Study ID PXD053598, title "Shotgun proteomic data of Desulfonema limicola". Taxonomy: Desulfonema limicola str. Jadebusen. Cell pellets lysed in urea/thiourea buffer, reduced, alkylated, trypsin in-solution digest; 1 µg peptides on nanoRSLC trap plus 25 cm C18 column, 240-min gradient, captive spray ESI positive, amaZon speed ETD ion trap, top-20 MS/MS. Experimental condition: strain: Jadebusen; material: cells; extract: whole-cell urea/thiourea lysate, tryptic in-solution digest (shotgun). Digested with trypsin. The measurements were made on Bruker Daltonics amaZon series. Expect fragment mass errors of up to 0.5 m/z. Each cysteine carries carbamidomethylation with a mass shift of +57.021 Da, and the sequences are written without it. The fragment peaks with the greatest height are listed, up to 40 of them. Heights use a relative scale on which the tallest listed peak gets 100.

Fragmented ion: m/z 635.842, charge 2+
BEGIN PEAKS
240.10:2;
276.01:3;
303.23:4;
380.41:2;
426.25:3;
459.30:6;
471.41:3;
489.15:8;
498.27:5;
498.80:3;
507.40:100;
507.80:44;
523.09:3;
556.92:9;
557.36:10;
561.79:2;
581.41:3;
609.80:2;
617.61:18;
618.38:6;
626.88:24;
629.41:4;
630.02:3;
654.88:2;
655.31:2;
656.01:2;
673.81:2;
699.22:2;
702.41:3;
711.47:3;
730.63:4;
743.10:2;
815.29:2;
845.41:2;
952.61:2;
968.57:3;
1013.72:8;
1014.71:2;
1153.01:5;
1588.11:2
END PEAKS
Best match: GTVPADLGTGVGAR [99%]
Modifications: none
Theoretical neutral mass: 1269.6677 Da
Explained intensity: 59%
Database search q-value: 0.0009
Precursor neutral mass: 1269.669 Da
Fragment matches:
303.23  y(3)
426.25  b(5)
459.30  y(5)
507.40  y(11)^2
556.92  y(12)^2
617.61  y(7)
626.88  p-H2O^2
711.47  b(8)
730.63  y(8)
845.41  y(9)
968.57  b(11)
1013.72  y(11)
1014.71  y(11) isotope